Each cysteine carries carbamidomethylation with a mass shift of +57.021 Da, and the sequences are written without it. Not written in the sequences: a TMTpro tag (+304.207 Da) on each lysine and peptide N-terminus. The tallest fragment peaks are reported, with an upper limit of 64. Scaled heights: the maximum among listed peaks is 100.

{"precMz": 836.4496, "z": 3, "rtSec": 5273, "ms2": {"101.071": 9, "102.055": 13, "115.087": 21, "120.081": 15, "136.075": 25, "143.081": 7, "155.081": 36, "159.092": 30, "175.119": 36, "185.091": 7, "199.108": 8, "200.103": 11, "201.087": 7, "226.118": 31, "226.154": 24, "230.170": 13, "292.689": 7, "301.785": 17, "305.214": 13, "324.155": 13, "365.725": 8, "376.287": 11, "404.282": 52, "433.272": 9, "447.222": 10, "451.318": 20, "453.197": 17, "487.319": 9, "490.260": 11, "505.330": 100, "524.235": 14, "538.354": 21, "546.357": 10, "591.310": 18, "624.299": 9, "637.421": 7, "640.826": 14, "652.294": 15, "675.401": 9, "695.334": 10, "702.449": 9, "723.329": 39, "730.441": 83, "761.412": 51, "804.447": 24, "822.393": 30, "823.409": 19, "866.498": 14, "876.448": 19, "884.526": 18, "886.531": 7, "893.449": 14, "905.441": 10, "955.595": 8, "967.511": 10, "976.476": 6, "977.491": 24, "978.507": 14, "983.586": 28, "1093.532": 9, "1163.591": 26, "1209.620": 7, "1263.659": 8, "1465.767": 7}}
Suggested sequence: QIEEYGGQAITFGGDVSK
Match confidence: 90%
Mods: only the fixed ones | Elemental formula: C99[13C]14H177N23[15N]4O36 | Theoretical neutral mass: 2506.3201 Da | Mass error: +2.8 ppm | Matched intensity: 17% | Bond coverage: 10 of 17 | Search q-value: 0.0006 | Measured neutral mass: 2506.327 Da | Stretches of unproven order: G6-Q8, A9-F12, G13-D15
Peaks accounted for: 451.318 (y1) | 538.354 (y2) | 637.421 (y3) | 866.498 (y6) | 433.272 (b1) | 546.357 (b2) | 675.401 (b3) | 804.447 (b4) | 967.511 (b5) | 1209.620 (b8) | 101.071 (imm(Q)) | 102.055 (imm(E)) | 120.081 (imm(F)) | 136.075 (imm(Y)) | 305.214 (tag ion)

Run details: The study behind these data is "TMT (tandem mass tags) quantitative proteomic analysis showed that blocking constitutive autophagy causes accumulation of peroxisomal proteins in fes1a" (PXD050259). Species of origin: Arabidopsis thaliana. Experimental condition: material: seedlings; medium: MS solid medium. The digesting enzyme was trypsin. Instrument: Q Exactive HF (fragmentation by HCD).